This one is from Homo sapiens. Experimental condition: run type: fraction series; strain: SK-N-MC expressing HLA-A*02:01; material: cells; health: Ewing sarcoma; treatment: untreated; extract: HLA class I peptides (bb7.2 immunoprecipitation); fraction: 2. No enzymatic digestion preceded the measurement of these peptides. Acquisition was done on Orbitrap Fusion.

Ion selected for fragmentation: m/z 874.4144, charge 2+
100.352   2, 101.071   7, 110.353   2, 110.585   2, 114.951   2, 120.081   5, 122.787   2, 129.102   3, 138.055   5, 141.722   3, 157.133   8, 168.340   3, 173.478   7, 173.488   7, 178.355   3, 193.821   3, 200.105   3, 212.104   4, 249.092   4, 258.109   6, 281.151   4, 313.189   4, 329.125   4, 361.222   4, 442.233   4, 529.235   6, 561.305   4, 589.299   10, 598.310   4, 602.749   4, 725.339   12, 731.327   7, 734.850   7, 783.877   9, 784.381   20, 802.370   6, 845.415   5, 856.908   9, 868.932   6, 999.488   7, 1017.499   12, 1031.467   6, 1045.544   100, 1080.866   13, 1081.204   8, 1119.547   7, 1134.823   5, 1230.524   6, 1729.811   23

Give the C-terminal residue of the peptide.
Tyrosine, written Y.

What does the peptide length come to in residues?
Peptide length = 15 residues.

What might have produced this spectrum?
ALQEFQQTATTTM(ox)VY
P(correct): 0.99
Other possibilities: -

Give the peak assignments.
101.071: Imm-Q, 120.081: Imm-F, 157.133: a2, 281.151: y2, 313.189: b3, 442.233: b4, 529.235: y4, 561.305: a5, 589.299: b5, 731.327: y6, 802.370: y7, 845.415: b7, 999.488: b9-H2O, 1017.499: b9, 1031.467: y9

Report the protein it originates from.
Transcriptional regulator QRICH1 (QRICH1, Q2TAL8), residues 41 to 55.